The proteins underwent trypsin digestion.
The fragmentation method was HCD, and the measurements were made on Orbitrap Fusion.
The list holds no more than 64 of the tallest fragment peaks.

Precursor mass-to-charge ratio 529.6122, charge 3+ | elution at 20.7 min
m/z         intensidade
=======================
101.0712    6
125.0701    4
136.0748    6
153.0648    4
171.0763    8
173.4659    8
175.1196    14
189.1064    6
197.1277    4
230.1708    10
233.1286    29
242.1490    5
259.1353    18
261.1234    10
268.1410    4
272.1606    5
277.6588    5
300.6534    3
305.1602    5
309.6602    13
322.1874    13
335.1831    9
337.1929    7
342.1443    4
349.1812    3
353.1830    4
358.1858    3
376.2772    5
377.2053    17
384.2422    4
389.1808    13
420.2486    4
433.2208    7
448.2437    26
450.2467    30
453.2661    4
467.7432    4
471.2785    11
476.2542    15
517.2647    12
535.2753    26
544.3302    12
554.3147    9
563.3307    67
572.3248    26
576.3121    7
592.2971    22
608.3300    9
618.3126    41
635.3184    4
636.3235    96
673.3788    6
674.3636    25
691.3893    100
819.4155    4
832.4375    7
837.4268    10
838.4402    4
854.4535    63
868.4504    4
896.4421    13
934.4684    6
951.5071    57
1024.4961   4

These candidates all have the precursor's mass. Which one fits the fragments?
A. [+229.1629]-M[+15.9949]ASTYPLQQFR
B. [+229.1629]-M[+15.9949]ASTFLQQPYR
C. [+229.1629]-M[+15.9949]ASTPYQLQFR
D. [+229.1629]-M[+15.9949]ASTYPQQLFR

[+229.1629]-M[+15.9949]ASTPYQLQFR (C). Tally of matched b and y ions: 11 for A, 7 for B, 14 for C and 12 for D.

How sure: near certain, 99%
Peaks accounted for: 691.3893 [y5], 636.3235 [b4], 563.3307 [y4], 854.4535 [y6], 951.5071 [y7], 618.3126 [b4-H2O], 450.2467 [y3], 233.1286 [internal PY-CO], 535.2753 [b3], 572.3248 [b4-CH4SO], 448.2437 [b2], 674.3636 [y5-NH3], 377.2053 [b1], 476.2542 [y7++], 175.1196 [y1], 322.1874 [y2], 389.1808 [internal PYQ], 896.4421 [b6], 517.2647 [b3-H2O], 471.2785 [b3-CH4SO], 230.1708 [cleaved tag], 261.1234 [internal PY], 837.4268 [y6-NH3], 608.3300 [a4], 433.2208 [y3-NH3], 832.4375 [b6-CH4SO], 101.0712 [imm Q], 136.0748 [imm Y], 305.1602 [y2-NH3], 242.1490 [internal QL], 1024.4961 [b7], 384.2422 [b2-CH4SO], 868.4504 [a6], 467.7432 [y7-NH3++], 420.2486 [a2]